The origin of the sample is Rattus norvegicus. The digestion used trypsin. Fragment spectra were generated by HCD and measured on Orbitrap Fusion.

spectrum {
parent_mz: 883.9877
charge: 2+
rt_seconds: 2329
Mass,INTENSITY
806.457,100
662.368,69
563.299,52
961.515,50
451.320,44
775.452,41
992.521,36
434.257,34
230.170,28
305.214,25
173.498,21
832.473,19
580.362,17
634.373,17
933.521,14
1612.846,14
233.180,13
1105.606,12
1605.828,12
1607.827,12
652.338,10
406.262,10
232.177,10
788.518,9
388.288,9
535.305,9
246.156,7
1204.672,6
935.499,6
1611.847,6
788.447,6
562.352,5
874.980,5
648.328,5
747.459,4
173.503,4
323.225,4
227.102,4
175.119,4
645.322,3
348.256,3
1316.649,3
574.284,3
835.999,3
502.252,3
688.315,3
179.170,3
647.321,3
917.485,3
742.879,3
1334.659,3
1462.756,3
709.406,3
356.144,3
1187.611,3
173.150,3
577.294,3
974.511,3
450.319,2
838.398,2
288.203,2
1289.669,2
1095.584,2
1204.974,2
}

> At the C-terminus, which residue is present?
Residue: lysine (K).

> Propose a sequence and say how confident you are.
[TMTpro]-EEVIGEPEEK[TMTpro]
P(correct): 0.99

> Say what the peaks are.
451.320 -> y1+, 580.362 -> y2+, 709.406 -> y3+, 806.457 -> y4+, 935.499 -> y5+, 992.521 -> y6+, 1105.606 -> y7+, 1204.672 -> y8+, 434.257 -> b1+, 563.299 -> b2+, 662.368 -> b3+, 775.452 -> b4+, 832.473 -> b5+, 961.515 -> b6+, 1187.611 -> b8+, 1316.649 -> b9+, 562.352 -> y2-H2O+, 788.447 -> y4-H2O+, 917.485 -> y5-H2O+, 974.511 -> y6-H2O+, 406.262 -> a1+, 535.305 -> a2+, 634.373 -> a3+, 747.459 -> a4+, 933.521 -> a6+, 874.980 -> precursor-H2O++, 227.102 -> internal-EP, 356.144 -> internal-EPE, 305.214 -> cleaved tag